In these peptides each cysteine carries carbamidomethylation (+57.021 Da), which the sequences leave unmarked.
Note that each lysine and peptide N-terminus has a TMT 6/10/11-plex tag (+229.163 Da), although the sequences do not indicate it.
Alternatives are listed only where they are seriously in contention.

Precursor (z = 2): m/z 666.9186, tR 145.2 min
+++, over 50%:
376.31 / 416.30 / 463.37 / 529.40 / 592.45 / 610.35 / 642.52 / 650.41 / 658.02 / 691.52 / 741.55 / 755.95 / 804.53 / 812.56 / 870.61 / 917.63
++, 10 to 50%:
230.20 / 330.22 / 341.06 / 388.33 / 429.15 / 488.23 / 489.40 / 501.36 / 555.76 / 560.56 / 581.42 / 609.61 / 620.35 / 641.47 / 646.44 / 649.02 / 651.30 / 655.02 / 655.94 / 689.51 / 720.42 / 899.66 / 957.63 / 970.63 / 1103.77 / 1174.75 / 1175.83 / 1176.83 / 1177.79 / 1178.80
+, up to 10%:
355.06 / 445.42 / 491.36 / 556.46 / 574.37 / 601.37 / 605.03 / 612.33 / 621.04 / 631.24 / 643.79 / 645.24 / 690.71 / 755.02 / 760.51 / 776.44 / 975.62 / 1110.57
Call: WLLVESK
Conf.: near certain
Modified residues: only the fixed ones; Elemental formula: C58[13C]8H107N11[15N]2O15; Mass error: +0.6 ppm; Explained intensity: 46%; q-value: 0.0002; From protein: von Willebrand factor A domain-containing protein 8 (VWA8, A3KMH1); Species: Homo sapiens; Neutral mass: 1331.823 Da; Order taken from the database: none
Labelled peaks: 376.31 [y1] | 388.33 [a1] | 416.30 [b1] | 445.42 [y2-H2O] | 463.37 [y2] | 501.36 [a2] | 529.40 [b2] | 574.37 [y3-H2O] | 592.45 [y3] | 642.52 [b3] | 658.02 [precursor-H2O(2+)] | 691.52 [y4] | 741.55 [b4] | 804.53 [y5] | 870.61 [b5] | 899.66 [y6-H2O] | 917.63 [y6] | 957.63 [b6]

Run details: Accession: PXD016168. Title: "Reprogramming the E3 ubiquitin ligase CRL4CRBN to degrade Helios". Sampled organism(s): Homo sapiens. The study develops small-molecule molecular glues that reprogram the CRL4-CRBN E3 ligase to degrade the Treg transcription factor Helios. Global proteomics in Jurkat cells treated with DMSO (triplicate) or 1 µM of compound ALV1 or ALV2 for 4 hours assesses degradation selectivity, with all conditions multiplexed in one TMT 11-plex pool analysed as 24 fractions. Sample conditions: run type: fraction series; strain: Jurkat; material: cells; health: T-cell acute lymphoblastic leukemia cell line; time: 4 hours; tmt channels: vehicle (DMSO) x3, ALV1 1 µM, ALV2 1 µM; fraction: 15. The digesting enzyme was trypsin. For these measurements the instrument was Orbitrap Fusion Lumos and fragmentation was done by CID. Fragment masses are of low resolution, good to about 0.5 m/z.